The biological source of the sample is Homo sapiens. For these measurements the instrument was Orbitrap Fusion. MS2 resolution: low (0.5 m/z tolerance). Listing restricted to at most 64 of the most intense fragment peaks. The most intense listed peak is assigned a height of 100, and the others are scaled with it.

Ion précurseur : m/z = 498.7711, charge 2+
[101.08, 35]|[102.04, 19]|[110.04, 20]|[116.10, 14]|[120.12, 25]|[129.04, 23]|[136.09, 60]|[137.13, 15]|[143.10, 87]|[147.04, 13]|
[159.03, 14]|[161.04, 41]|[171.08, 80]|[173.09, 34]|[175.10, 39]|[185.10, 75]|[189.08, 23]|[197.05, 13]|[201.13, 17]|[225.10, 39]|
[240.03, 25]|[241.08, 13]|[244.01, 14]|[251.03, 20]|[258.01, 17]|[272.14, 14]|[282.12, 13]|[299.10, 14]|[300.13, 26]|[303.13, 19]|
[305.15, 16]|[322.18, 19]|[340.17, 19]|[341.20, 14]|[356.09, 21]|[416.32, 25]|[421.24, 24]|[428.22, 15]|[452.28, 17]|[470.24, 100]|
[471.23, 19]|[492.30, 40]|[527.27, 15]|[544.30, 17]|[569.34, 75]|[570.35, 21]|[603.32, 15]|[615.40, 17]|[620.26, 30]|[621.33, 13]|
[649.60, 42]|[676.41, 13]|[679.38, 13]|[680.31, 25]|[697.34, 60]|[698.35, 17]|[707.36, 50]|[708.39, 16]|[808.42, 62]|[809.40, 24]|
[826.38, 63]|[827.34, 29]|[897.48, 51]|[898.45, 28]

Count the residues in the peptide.
It has 9 residues.

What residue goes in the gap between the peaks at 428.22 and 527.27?
For a gap of 99.05, the match is valine (V), with residue mass 99.07.

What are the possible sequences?
  VAEQVGIDR(+10.01): 99%

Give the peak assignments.
- 470.24: y(4)
- 143.10: a(2)
- 171.08: b(2)
- 185.10: y(1)
- 569.34: y(5)
- 826.38: y(7)
- 697.34: y(6)
- 897.48: y(8)
- 827.34: y(7) M+1
- 898.45: y(8) M+1
- 300.13: y(2) or b(3)
- 680.31: b(7)-NH3 or y(6)-NH3
- 570.35: y(5) M+1
- 471.23: y(4) M+1
- 698.35: y(6) M+1
- 527.27: b(5)
- 428.22: b(4)
- 272.14: a(3)
- 679.38: b(7)-H2O or y(6)-H2O
- 282.12: b(3)-H2O or y(2)-H2O